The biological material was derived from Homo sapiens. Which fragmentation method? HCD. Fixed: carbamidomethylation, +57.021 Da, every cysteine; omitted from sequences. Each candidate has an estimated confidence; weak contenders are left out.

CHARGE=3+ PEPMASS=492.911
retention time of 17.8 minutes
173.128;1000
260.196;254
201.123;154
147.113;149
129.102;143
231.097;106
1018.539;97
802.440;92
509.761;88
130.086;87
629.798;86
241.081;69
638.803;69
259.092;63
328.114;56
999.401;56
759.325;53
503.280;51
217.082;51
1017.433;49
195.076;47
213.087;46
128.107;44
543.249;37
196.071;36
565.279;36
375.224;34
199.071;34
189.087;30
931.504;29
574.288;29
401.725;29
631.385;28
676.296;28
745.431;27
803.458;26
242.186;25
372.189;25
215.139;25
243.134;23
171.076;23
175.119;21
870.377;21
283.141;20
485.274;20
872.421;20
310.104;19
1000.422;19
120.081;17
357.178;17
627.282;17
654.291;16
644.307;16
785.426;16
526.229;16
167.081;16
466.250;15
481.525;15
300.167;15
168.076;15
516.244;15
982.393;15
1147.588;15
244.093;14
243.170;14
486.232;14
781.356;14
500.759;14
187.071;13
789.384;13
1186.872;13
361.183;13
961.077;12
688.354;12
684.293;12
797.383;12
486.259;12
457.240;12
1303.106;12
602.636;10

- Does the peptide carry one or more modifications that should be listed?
  No.

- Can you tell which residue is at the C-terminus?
  That is lysine (K).

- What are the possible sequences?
  #1 SLEESEGNKQDLK (high, 99%)

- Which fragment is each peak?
  * 147.11 = y1
* 260.20 = y2
* 375.22 = y3
* 503.28 = y4
* 631.39 = y5
* 802.44 = y7
* 401.73 = y7^2
* 466.25 = y8^2
* 509.76 = y9^2
* 574.29 = y10^2
* 638.80 = y11^2
* 201.12 = b2
* 129.10 = y1-18
* 130.09 = y1-17
* 242.19 = y2-18
* 243.17 = y2-17
* 485.27 = y4-18
* 486.26 = y4-17
* 457.24 = y8-18^2
* 500.76 = y9-18^2
* 565.28 = y10-18^2
* 629.80 = y11-18^2
* 173.13 = a2
* 187.07 = internal EG
* 189.09 = internal ES-28
* 199.07 = internal ES-18
* 215.14 = internal LE-28
* 217.08 = internal ES
* 231.10 = internal EE-28
* 241.08 = internal EE-18
* 243.13 = internal LE
* 244.09 = internal QD
* 259.09 = internal EE
* 300.17 = internal GNK
* 357.18 = internal QDL
* 372.19 = internal KQD
* 486.23 = internal NKQD

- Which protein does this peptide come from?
  Cytoskeleton-associated protein 4 (CKAP4, Q07065), residues 275 to 287.